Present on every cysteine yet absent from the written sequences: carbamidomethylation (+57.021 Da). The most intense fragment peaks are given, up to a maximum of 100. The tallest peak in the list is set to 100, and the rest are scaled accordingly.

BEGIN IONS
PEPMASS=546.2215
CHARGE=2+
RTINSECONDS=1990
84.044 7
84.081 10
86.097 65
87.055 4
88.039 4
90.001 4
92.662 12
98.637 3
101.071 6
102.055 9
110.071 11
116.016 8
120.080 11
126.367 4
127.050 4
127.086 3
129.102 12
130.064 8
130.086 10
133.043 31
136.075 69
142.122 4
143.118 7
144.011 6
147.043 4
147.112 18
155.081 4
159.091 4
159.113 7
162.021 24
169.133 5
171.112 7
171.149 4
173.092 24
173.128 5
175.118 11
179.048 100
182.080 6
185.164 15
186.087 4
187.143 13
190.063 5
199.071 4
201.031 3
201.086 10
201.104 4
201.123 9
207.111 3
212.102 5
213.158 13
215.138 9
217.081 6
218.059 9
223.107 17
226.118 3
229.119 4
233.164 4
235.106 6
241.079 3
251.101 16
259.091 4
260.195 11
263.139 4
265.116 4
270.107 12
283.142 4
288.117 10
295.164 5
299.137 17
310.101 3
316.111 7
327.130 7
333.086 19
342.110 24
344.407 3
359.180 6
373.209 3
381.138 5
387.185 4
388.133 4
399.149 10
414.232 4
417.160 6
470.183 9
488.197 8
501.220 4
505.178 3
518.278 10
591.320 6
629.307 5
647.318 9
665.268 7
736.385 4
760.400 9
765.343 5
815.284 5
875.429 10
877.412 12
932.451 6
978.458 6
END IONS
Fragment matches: 84.044 (imm E-H2O), 88.039 (imm D), 102.055 (imm E), 133.043 (imm C(cam)), 136.075 (imm Y), 173.092 (a_2+), 179.048 (y_1+), 201.086 (b_2+), 288.117 (a_3+), 316.111 (b_3+), 342.110 (y_2+), 387.185 (int. DTAV), 399.149 (b_4-H2O+), 417.160 (b_4+), 470.183 (b_5-H2O+), 488.197 (b_5+), 505.178 (y_3+)
Peptide call: AEDTAVYYC - 0.99
Modifications: only the fixed ones
Elemental formula: C47H66N10O18S
Monoisotopic mass: 1090.4277 Da
Explained intensity: 34%
Bond coverage: 7 of 8
Residues whose order the peaks leave open: A1-E2

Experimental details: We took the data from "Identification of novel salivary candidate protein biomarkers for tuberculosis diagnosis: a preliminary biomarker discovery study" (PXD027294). The analysed material came from Homo sapiens. Recorded for this sample: material: saliva. Digested with trypsin. The instrument in this experiment was Q Exactive; ions were fragmented by HCD.